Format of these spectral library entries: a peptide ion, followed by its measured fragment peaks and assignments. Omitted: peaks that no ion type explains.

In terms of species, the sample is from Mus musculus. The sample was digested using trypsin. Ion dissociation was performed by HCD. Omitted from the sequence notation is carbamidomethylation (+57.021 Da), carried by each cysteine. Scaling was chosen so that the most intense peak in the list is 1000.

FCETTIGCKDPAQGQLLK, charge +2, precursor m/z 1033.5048
	147.113(83) y1
	260.196(157) y2
	290.081(56) internal CE
	299.171(44) internal GQL
	308.106(229) b2
	373.118(74) internal CET-H2O
	373.280(130) y3
	391.131(61) internal CET
	437.147(160) b3
	501.340(44) y4
	520.183(47) b4-H2O
	538.195(113) b4
	558.359(215) y5
	621.233(206) b5-H2O
	639.249(82) b5
	669.390(41) y6-NH3
	686.420(102) y6
	714.386(46) y13²⁺
	724.338(44) a6
	734.317(127) b6-H2O
	752.337(75) b6
	754.833(48) b13²⁺
	764.908(73) y14²⁺
	815.437(116) y15²⁺
	847.369(78) b15²⁺
	854.508(1000) y8
	871.438(40) y16-NH3²⁺
	879.958(91) y16²⁺
	903.913(92) b16²⁺
	959.971(67) y17²⁺
	960.461(94) b17²⁺
	969.541(206) y9
	1024.497(119) prec-H2O²⁺
	1212.500(514) b10
	1257.652(153) y11
	1314.682(804) y12
	1380.580(69) b12
	1427.770(209) y13
	1508.643(95) b13
	1528.812(112) y14
	1629.847(63) y15
	1758.887(59) y16
	1806.807(53) b16
Certainty: 99%

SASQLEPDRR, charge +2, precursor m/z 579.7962
	86.097(118) imm L/I
	101.071(141) imm Q
	112.087(134) imm R-NH3
	131.081(116) a2
	159.076(313) b2
	175.119(1000) y1
	313.209(238) y2-H2O
	329.184(156) internal SQL
	331.220(960) y2
	374.168(185) b4
	487.250(120) b5
	500.757(151) y8²⁺
	525.283(170) y4-H2O
	526.271(267) y4-NH3
	543.298(193) y4
	570.789(227) prec-H2O²⁺
	616.287(162) b6
	655.319(277) y5-NH3
	768.391(128) y6-NH3
Certainty: 98%

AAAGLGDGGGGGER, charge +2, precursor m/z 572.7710
	84.045(108) imm E-H2O
	86.097(502) imm L/I
	115.087(184) a2
	143.081(314) b2
	175.119(299) y1
	214.119(105) b3
	271.140(224) b4
	589.267(484) y7
	704.290(176) y8
	761.315(1000) y9
	874.386(79) y10
	931.413(172) y11
Certainty: 99%

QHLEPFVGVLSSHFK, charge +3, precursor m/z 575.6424
	120.081(1000) imm F
	129.102(113) y1-H2O
	147.113(64) y1
	249.097(62) b2-NH3
	362.182(48) b3-NH3
	431.237(43) y3
	490.238(66) b4-H2O
	491.225(148) b4-NH3
	508.251(79) b4
	588.273(66) b5-NH3
	605.302(228) b5
	718.386(239) y6
	734.362(78) b6-H2O
	735.355(77) b6-NH3
	752.373(115) b6
	874.476(268) y8
	890.444(50) b8-H2O
	908.463(80) b8
	973.537(39) y9
Certainty: 99%